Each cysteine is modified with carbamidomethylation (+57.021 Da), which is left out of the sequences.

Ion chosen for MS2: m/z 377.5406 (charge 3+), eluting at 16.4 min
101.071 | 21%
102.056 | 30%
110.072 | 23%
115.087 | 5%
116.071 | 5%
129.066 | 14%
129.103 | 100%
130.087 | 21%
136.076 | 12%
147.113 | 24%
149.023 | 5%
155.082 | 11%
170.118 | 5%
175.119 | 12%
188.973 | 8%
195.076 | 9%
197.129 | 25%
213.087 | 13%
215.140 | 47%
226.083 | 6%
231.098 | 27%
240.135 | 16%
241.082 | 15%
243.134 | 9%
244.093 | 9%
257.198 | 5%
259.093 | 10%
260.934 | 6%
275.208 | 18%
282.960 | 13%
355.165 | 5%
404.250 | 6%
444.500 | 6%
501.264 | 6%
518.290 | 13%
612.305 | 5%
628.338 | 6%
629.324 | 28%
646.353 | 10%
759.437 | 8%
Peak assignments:
147.113 → y1 +K
275.208 → y2 +K
404.250 → y3 +E
518.290 → y4 +N
646.353 → y5 +Q
759.437 → y6 +I
243.134 → b2 +IE
129.103 → y1-H2O
130.087 → y1-NH3
257.198 → y2-H2O
501.264 → y4-NH3
628.338 → y5-H2O
629.324 → y5-NH3
215.140 → a2
101.071 → imm. Q
102.056 → imm. E
Rank 1: IEEIQNEKK, 99%
Elemental formula: C48H83N13O18
Share of listed intensity explained: 57%
Bonds covered: 7 of 8
Source protein: Lipoprotein (HMPREF9195_01400, A0AA87NU38)

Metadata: Sample details: material: cell pellet. The protease used was trypsin. For these measurements the instrument was Q Exactive.